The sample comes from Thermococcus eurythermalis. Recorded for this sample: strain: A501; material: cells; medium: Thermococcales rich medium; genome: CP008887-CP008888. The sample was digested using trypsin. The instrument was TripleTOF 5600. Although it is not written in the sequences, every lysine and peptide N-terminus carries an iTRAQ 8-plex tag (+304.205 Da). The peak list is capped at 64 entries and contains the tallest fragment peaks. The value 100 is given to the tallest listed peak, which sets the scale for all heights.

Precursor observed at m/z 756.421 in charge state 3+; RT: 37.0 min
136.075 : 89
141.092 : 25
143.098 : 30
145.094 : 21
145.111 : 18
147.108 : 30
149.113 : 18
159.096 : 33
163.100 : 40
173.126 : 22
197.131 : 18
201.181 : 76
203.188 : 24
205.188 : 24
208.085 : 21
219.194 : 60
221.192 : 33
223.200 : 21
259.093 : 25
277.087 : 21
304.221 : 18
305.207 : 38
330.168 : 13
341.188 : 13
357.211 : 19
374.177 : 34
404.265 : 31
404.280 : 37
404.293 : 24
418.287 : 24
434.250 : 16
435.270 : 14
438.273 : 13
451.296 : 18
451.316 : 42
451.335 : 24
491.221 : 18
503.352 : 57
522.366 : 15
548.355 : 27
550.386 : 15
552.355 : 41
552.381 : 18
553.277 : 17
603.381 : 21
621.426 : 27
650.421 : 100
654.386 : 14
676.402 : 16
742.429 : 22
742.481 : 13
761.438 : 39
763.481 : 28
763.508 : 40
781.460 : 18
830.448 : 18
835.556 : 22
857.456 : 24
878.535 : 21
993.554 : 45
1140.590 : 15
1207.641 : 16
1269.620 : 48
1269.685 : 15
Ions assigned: y1 +K 451.316; y5 835.556; y5 2+ 418.287; b1 +V 404.280; b2 +V 503.352; b3 +F 650.421; b4 +L 763.508; b5 +D 878.535; b6 +D 993.554; b7 +M(ox) 1140.590; b8 +E 1269.620; Y immonium 136.075
Likeliest peptide: VVFLDDM(ox)EYAIVTK
Reliability: 98%
Monoisotopic mass: 2266.2380 Da
Bond coverage: 10 of 13
From protein: Glutamine--fructose-6-phosphate aminotransferase [isomerizing] (glmS, A0A097QWA1)
Location: 205-218
Residues the ladder does not order: A10-T13